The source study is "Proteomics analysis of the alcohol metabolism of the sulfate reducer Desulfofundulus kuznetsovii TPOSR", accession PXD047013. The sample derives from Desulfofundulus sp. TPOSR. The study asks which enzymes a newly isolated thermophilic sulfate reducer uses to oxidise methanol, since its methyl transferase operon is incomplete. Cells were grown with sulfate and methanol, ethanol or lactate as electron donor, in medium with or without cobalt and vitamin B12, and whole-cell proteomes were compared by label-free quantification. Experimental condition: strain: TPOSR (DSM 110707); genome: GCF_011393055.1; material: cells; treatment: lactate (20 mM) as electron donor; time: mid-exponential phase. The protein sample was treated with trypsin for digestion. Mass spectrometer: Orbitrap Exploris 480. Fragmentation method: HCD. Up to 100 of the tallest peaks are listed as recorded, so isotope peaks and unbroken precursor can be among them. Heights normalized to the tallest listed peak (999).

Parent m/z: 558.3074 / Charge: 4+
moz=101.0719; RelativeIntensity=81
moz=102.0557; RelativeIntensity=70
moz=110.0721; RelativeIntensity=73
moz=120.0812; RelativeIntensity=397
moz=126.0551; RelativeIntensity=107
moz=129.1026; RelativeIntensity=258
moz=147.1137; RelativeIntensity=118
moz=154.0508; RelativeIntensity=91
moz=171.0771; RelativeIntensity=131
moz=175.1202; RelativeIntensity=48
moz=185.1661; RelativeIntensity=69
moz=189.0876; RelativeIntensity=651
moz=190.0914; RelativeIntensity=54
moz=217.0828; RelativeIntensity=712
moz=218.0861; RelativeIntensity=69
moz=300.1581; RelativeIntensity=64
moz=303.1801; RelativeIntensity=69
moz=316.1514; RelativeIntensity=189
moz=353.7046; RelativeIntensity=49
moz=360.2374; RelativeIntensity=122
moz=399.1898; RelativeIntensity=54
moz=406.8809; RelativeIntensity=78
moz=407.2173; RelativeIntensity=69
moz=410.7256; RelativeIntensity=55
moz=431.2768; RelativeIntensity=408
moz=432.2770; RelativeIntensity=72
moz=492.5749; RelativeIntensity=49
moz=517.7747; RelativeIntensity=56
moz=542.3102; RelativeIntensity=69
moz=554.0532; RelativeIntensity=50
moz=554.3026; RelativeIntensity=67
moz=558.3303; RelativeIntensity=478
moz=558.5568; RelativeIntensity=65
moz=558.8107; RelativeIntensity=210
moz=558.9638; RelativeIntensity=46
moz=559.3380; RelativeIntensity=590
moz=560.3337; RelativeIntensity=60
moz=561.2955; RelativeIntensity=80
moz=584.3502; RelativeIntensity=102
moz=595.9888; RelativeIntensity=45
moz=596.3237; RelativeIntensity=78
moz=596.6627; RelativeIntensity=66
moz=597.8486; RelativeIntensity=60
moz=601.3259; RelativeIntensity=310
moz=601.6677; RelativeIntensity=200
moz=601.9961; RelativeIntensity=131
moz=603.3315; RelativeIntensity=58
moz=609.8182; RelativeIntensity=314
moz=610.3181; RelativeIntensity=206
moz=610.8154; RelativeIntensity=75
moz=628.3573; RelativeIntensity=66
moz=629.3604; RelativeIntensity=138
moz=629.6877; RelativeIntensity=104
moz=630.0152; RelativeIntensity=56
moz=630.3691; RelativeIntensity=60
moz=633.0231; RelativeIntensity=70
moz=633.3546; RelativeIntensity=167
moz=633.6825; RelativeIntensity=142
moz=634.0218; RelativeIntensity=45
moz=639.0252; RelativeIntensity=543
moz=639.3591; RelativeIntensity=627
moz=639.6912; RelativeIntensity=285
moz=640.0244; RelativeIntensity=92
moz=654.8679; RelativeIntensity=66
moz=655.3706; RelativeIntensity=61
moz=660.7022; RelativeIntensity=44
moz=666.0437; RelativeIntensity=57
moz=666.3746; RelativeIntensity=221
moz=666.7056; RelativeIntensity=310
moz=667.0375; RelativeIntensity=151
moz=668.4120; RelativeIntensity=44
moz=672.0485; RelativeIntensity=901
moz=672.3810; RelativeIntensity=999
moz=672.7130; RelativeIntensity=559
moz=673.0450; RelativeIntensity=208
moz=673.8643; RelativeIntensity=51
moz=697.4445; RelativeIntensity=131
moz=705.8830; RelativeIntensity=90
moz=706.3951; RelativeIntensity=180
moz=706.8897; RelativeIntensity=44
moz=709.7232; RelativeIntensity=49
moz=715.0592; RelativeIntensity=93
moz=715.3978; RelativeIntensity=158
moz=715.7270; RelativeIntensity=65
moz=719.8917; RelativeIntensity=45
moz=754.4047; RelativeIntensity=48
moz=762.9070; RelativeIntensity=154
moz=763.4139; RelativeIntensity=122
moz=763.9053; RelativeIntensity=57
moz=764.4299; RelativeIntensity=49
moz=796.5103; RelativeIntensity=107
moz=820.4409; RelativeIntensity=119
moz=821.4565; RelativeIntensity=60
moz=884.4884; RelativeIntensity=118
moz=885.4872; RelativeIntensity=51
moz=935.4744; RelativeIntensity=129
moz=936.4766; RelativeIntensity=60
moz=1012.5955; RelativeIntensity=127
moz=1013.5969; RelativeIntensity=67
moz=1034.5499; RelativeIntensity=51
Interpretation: SEVLGRIEKPSVDNFQAGRK [99%]
PTMs: none; Formula: C96H160N30O31; Error: +6.2 ppm; Cleavages seen: 14 of 19; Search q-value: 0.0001; Protein: Uncharacterized protein (SAMN02745219_03264, A0A1M6LX63); Location: 2-21; Order not fixed by the main ion series: G5-E8, F15-Q16, G18-R19
Assignments:
101.0719: Q immonium
102.0557: E immonium
120.0812: F immonium
129.1026: y1-H2O
147.1137: y1
189.0876: a2
190.0914: a2 iso1
217.0828: b2
218.0861: b2 iso1
316.1514: b3
353.7046: y6(2+)
360.2374: y3
399.1898: internal PSVD
406.8809: y11(3+)
407.2173: y11(3+) iso1
410.7256: y7(2+)
431.2768: y4
432.2770: y4 iso1
517.7747: y9(2+)
542.3102: y5-NH3
554.0532: parent-NH3(4+)
554.3026: parent-NH3(4+) iso1
561.2955: y10(2+)
601.3259: y16(3+)
609.8182: y11(2+)
610.3181: y11(2+) iso1
610.8154: y11(2+) iso2
639.0252: y17(3+)
639.3591: y17(3+) iso1
639.6912: y17(3+) iso2
640.0244: y17(3+) iso3
672.0485: y18(3+)
672.3810: y18(3+) iso1
672.7130: y18(3+) iso2
673.0450: y18(3+) iso3
673.8643: y12(2+)
705.8830: b13(2+)
706.3951: y6
715.0592: y19(3+)
715.3978: y19(3+) iso1
715.7270: y19(3+) iso2
762.9070: b14(2+)
763.4139: b14(2+) iso1
820.4409: y7
884.4884: b8
885.4872: b8 iso1
935.4744: y8
936.4766: y8 iso1
1034.5499: y9